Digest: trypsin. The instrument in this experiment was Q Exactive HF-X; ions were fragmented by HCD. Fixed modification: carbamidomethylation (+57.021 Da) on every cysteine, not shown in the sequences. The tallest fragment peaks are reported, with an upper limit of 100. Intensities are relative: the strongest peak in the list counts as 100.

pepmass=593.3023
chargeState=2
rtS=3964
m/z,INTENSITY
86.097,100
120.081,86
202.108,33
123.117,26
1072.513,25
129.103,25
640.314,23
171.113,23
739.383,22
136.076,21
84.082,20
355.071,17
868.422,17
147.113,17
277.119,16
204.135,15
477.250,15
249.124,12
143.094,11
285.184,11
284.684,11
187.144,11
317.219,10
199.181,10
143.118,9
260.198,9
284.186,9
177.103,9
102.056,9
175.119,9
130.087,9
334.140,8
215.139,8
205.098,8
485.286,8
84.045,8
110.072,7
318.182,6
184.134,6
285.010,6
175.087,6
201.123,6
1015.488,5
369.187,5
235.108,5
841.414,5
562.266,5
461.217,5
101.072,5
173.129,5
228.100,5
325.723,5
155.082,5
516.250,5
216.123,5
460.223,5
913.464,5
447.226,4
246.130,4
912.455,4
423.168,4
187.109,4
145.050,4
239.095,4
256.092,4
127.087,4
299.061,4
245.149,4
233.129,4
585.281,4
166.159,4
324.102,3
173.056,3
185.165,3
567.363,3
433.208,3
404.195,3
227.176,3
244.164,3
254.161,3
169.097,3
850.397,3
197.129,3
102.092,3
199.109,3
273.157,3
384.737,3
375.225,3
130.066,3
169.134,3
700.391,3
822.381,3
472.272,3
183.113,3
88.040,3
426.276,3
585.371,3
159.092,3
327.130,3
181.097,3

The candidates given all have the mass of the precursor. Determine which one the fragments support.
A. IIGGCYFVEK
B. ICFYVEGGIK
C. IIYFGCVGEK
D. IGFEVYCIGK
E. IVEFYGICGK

Choose D, IGFEVYCIGK. The b and y ion matches total 4 for A, 4 for B, 3 for C, 12 for D and 4 for E.

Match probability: 0.99
Fragment assignments:
86.10,imm L/I
120.08,imm F
1072.51,y9
129.10,y1-H2O
640.31,y5
171.11,b2
739.38,y6
136.08,imm Y
84.08,imm K-NH3
868.42,y7
147.11,y1
277.12,FE internal
204.14,y2
477.25,y4
249.12,FE-CO internal
317.22,y3
143.12,a2
177.10,GF-CO internal
102.06,imm E
130.09,y1-NH3
334.14,GFE internal
205.10,GF internal
84.05,imm E-H2O
318.18,b3
1015.49,y8
460.22,y4-NH3
447.23,b4
423.17,VYC internal
187.11,y2-NH3
324.10,YC internal
433.21,GFEV internal